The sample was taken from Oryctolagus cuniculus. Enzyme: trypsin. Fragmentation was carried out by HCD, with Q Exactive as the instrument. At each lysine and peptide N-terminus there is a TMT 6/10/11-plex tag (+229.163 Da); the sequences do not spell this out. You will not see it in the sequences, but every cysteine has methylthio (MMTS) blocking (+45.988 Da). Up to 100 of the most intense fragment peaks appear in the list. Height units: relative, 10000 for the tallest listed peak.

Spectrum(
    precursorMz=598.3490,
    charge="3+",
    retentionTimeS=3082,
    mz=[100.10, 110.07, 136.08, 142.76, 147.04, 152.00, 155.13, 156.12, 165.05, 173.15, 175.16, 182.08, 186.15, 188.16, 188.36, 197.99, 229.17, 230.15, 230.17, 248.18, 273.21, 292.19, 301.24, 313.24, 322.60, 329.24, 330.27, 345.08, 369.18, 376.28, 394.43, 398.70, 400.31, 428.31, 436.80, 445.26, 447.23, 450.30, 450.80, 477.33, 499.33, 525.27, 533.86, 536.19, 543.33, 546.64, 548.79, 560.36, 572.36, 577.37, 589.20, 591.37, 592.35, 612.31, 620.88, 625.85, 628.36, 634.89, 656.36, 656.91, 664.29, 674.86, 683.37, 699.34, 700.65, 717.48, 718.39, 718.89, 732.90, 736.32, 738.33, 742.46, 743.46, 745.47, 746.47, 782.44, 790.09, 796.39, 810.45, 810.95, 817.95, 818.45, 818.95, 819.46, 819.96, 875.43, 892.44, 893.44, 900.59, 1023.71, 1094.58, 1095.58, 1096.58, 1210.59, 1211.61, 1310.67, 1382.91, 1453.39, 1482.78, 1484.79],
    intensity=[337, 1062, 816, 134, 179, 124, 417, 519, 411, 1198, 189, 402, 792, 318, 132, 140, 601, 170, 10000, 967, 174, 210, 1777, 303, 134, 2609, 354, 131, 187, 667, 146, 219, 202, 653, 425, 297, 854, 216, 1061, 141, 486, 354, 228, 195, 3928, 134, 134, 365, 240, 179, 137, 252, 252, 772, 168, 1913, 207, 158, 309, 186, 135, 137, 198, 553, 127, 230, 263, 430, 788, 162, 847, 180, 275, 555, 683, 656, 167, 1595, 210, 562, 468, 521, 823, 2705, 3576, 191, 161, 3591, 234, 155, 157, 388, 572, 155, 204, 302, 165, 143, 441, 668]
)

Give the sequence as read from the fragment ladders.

Precursor neutral mass is 1792.025 Da (m/z 598.3490, charge state 3+).

y ladder, read from the C-terminal end, beginning with water plus a proton (19.018):
y1 376.28: +357.26 = K(+229.16)
y2 525.27: +148.99 = C(+45.99)
y3 612.31: +87.04 = S
y4 699.34: +87.03 = S
y5 796.39: +97.05 = P
y6 893.44: +97.05 = P
Beyond the last y ion, up to the whole peptide (MH+): 899.59 = an unresolved gap

b ions in order from the N-terminus, measured from a proton (1.007):
b1 329.24: +328.23 = V with the terminal +229.16
b2 428.31: +99.07 = V
b3 543.33: +115.02 = D
b4 900.59: +357.26 = K(+229.16)

The peptide assignment is VVDKPPSSCK, for which the calculated mass is 1792.020 Da.

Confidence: 0.99
Marked peaks: {"230.17": "cleaved tag", "301.24": "a_1", "329.24": "b_1", "369.18": "int. PPSS", "376.28": "y_1", "398.70": "y_5^2+", "400.31": "a_2", "428.31": "b_2", "447.23": "y_6^2+", "450.80": "b_4^2+", "499.33": "b_5^2+", "525.27": "y_2", "543.33": "b_3", "572.36": "int. VDK", "591.37": "b_7^2+", "592.35": "parent-H2O^3+", "612.31": "y_3", "625.85": "y_7^2+", "634.89": "b_8^2+", "674.86": "y_8-NH3^2+", "683.37": "y_8^2+", "699.34": "y_4", "732.90": "y_9^2+", "796.39": "y_5", "875.43": "y_6-H2O", "893.44": "y_6", "900.59": "b_4"}